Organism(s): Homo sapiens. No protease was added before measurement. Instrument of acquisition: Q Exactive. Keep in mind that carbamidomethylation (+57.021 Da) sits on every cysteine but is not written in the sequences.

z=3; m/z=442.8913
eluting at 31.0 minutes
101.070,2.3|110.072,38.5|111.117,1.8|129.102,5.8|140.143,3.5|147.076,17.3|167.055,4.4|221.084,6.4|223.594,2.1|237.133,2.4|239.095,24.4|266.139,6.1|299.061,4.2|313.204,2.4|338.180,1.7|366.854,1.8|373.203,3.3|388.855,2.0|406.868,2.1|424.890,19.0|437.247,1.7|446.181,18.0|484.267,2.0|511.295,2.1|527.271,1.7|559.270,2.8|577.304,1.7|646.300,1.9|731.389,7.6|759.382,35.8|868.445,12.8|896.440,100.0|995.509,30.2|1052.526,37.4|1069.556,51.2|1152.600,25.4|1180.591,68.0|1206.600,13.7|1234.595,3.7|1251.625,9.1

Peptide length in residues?
Its length is 12 residues.

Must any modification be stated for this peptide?
None to report.

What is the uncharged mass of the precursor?
1325.652 Da [(m/z − 1.00728) × 3].

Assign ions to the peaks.
147.076 y2
446.181 b3
223.594 b3++
559.270 b4
646.300 b5
759.382 b6
896.440 b7
995.509 b8
1052.526 b9
1180.591 b10
1251.625 b11
1234.595 b11-NH3
731.389 a6
868.445 a7
1152.600 a10
237.133 int HV
338.180 int SIH
437.247 int SIHV
101.070 immonium Q
110.072 immonium H

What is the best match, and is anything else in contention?
RECISIHVGQAG
Match confidence: 0.99